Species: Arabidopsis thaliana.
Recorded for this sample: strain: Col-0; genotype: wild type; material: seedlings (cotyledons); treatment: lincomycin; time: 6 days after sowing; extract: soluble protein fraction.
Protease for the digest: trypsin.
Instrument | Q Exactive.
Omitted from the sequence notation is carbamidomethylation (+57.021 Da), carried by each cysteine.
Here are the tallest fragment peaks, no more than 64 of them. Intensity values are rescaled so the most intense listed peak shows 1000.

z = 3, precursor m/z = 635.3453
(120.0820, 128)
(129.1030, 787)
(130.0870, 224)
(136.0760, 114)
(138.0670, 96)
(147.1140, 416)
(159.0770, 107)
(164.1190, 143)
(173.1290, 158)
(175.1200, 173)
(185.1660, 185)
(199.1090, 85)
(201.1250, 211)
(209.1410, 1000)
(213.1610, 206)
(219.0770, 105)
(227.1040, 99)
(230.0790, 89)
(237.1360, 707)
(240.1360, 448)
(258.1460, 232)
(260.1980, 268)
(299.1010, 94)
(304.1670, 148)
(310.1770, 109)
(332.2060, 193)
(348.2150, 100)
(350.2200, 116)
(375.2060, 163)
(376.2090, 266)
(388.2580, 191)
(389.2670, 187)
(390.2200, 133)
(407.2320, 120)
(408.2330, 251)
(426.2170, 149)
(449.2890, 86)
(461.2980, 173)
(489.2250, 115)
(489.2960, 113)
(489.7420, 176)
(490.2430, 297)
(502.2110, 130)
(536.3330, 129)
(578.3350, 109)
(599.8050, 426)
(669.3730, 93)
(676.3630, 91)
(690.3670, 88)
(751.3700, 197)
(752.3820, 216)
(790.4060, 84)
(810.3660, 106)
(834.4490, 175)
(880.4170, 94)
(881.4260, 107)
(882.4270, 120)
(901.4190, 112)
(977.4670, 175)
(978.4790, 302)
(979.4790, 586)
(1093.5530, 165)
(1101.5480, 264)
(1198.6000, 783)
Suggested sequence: HVLVEKPPAQDATELEK
P(correct): 99%
Alternatives: none in contention
Modified residues: none
Share of listed intensity explained: 41%
Backbone bonds with an ion: 8 of 16
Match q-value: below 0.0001
Stretches of unproven order: H1-V2, P8-D11, A12-E16
Fragment matches:
ion	m/z
y1-H2O	129.1030
y1-NH3	130.0870
y1	147.1140
a2	209.1410
b2	237.1360
y2-H2O	258.1460
b3-H2O	332.2060
b3	350.2200
b4	449.2890
b5	578.3350
y11²⁺	599.8050
y6	690.3670
y15²⁺	834.4490
y10	1101.5480
y11	1198.6000